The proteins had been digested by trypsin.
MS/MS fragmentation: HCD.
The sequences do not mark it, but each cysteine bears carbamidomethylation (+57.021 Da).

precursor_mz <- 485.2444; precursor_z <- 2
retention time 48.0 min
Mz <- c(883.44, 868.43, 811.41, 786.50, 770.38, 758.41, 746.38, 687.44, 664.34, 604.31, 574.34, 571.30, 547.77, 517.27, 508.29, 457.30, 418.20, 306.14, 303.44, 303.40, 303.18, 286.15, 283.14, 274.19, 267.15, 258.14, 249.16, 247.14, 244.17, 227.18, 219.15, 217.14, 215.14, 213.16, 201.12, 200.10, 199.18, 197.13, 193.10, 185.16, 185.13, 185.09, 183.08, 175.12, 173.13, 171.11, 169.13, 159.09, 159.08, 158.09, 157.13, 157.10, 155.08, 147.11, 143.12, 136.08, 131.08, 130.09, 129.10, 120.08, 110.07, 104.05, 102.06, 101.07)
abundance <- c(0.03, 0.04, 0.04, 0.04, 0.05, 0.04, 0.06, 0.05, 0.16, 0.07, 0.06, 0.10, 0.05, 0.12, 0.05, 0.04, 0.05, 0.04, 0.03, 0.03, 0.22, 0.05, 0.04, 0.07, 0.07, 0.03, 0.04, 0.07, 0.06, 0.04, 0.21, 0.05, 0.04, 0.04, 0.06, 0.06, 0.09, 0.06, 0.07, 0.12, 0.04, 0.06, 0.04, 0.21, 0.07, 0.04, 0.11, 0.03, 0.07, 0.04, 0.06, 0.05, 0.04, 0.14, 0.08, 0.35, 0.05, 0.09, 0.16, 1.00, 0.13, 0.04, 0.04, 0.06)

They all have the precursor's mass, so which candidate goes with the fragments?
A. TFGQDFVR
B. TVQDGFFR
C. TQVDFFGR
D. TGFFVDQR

D (TGFFVDQR). The counts of b and y ions that match are 5 for A, 3 for B, 2 for C and 9 for D.

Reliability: almost certain
Annotated peaks: 175.12: y1, 303.18: y2, 418.20: y3, 517.27: y4, 664.34: y5, 811.41: y6, 868.43: y7, 159.08: b2, 306.14: b3, 158.09: y1-17, 131.08: a2, 101.07: Imm-Q, 120.08: Imm-F